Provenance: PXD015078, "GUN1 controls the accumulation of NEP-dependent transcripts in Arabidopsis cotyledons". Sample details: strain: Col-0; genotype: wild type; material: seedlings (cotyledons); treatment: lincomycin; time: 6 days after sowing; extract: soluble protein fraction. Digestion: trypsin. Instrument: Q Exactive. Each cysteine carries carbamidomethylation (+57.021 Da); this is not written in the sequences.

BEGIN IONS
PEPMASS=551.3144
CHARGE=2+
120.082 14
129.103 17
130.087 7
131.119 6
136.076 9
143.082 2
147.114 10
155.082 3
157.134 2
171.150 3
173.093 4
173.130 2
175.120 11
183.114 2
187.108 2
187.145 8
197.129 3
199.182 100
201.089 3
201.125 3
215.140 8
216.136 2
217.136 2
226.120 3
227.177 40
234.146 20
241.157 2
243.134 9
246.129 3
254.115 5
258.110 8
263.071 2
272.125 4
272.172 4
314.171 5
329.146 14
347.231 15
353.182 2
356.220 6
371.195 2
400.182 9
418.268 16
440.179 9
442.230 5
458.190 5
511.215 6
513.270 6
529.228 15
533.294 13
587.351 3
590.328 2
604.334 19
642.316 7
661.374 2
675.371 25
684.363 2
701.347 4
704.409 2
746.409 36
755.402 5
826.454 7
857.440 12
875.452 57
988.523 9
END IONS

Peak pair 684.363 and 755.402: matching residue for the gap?
Delta = 71.039; match: alanine (A) (residue mass 71.037).

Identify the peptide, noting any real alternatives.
{"LLEAAADAISK": 0.99}

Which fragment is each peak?
y1-H2O (129.103); y1-NH3 (130.087); int. AA (143.082); y1 (147.114); int. EA-CO (173.093); int. IS-CO (173.130); int. IS-H2O (183.114); a2 (199.182); int. EA (201.089); int. IS (201.125); int. LE-CO (215.140); y2-H2O (216.136); b2 (227.177); y2 (234.146); int. LE (243.134); int. EAA-H2O (254.115); int. AAD (258.110); int. EAA (272.125); int. LEA (314.171); int. AAAD (329.146); y3 (347.231); b3 (356.220); int. ADAI (371.195); y4 (418.268); y5 (533.294); y6 (604.334); y7 (675.371); b7 (684.363); y8 (746.409); b8 (755.402); y9-H2O (857.440); y9 (875.452)

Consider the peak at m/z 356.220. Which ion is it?
m/z 356.220 is identified as b3, representing the first 3 residues (LLE), charge 1+.